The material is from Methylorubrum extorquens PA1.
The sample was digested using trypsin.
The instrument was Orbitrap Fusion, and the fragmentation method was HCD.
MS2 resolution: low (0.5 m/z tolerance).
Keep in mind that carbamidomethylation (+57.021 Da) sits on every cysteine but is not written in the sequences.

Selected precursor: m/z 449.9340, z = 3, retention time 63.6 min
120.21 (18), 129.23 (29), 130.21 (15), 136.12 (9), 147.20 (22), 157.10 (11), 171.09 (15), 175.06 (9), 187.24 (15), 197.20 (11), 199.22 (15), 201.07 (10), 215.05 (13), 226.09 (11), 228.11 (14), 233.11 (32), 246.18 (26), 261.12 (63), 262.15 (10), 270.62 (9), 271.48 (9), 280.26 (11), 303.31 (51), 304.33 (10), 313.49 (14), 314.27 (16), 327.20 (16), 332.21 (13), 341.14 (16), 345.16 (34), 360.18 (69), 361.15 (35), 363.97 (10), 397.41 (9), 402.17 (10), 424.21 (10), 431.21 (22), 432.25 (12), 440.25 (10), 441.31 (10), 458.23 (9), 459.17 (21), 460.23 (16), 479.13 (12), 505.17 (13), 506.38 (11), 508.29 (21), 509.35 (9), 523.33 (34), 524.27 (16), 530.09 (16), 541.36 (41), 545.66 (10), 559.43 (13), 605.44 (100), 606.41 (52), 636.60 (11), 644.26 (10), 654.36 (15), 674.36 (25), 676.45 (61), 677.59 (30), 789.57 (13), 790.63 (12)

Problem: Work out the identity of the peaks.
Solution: y1 +K (147.20); y2 +V (246.18); y4 +YV (508.29); y5 +P (605.44); y5++ (303.31); y6 +A (676.45); y7 +I (789.57); b2 +VG (157.10); b5 +STL (458.23); b6++ +T (280.26); b3-H2O (226.09); b5-H2O (440.25); b7-H2O (654.36); b4-H2O or y3-H2O (327.20); b4 or y3 (345.16); imm Y (136.12); y4 M+1 (509.35); y5 M+1 (606.41); y6 M+1 (677.59)

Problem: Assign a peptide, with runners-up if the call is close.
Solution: VGSTLTIAPYVVK
ID confidence: confident, 99%

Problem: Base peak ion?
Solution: The peak at m/z 605.44 belongs to y5, i.e. the last 5 residues (PYVVK), charge 1+.

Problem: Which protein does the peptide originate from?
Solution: Methanol dehydrogenase, alpha subunit (mxaF, A0A1P8QPB7), residues 181 to 193 (other genes whose proteins hold it: 1).